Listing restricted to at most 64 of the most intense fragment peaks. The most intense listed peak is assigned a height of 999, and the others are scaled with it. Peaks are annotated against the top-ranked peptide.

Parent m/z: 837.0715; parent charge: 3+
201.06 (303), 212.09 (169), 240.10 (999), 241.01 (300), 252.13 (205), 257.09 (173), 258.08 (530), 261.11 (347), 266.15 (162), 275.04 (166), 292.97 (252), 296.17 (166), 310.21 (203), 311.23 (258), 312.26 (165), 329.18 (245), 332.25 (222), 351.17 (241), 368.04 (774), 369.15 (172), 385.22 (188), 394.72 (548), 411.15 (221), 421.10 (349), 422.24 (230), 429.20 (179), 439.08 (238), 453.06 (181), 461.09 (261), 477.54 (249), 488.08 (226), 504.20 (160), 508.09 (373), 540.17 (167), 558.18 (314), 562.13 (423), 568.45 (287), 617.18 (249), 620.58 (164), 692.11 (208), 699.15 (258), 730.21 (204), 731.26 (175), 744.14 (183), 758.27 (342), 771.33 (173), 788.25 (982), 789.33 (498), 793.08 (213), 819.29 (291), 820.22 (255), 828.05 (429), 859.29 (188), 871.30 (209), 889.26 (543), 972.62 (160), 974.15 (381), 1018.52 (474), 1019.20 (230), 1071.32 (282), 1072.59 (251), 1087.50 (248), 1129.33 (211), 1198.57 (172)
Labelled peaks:
* 788.25 = y7
* 394.72 = y7++
* 889.26 = y8
* 789.33 = y7 13C
* 1018.52 = y9
* 562.13 = y5
* 974.15 = b17++
* 261.11 = y2
* 201.06 = b2
* 1071.32 = b10
* 461.09 = y4
* 332.25 = y3
* 411.15 = b4-NH3
* 1129.33 = y10-NH3
* 871.30 = b8
* 771.33 = y7-NH3
* 296.17 = b3-H2O
Proposed sequence: VTINGKEETVYEQETPETEANK (prob. 99%)
Formula: C106H169N27O43
Explained intensity: 34%
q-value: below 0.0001
Species: Bacillus subtilis

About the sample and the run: Sample from Bacillus subtilis subsp. subtilis NCIB 3610 = ATCC 6051 = DSM 10. Conditions of this sample: strain: NCIB 3610; material: pellicle biofilm cells; time: 32 h. For digestion, trypsin was used. Fragment ions were generated by HCD. Fragment tolerance: 0.5 m/z.